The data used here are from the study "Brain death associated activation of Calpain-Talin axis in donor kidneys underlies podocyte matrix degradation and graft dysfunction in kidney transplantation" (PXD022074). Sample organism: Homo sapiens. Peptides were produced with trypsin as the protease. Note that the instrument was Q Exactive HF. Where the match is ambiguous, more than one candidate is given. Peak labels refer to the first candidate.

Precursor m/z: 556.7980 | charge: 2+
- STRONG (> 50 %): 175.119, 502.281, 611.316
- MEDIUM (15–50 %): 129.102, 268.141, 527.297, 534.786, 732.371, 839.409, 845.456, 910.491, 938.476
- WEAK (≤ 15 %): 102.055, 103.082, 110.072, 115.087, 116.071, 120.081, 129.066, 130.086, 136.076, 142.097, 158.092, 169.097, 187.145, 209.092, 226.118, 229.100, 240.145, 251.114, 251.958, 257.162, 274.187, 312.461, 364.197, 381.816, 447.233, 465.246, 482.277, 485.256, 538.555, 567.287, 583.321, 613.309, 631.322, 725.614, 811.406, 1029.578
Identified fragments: 102.055 imm. E, 158.092 y1-NH3, 175.119 y1, 229.100 internal PM, 240.145 a2, 251.114 b2-NH3, 257.162 y2-NH3, 268.141 b2, 274.187 y2, 364.197 b3-NH3, 465.246 b4-NH3, 482.277 b4, 485.256 y4-NH3, 502.281 y4, 583.321 a5, 611.316 b5, 613.309 y5-H2O, 631.322 y5, 732.371 y6, 839.409 b7, 845.456 y7, 938.476 b8
Putative IDs:
1. (pyro)-QRLTEPMVR [99%]
PTMs: cyclisation to pyroglutamate on the N-terminus
Elemental formula: C47H81N15O14S
Theoretical neutral mass: 1111.5808 Da
Error: +0.6 ppm
Explained intensity: 72%
Source protein: NADH-ubiquinone oxidoreductase 75 kDa subunit, mitochondrial (NDUFS1, P28331)
Location: 300-308
Neutral mass: 1111.581 Da
Order not shown by the fragments: Q1-R2, P6-M7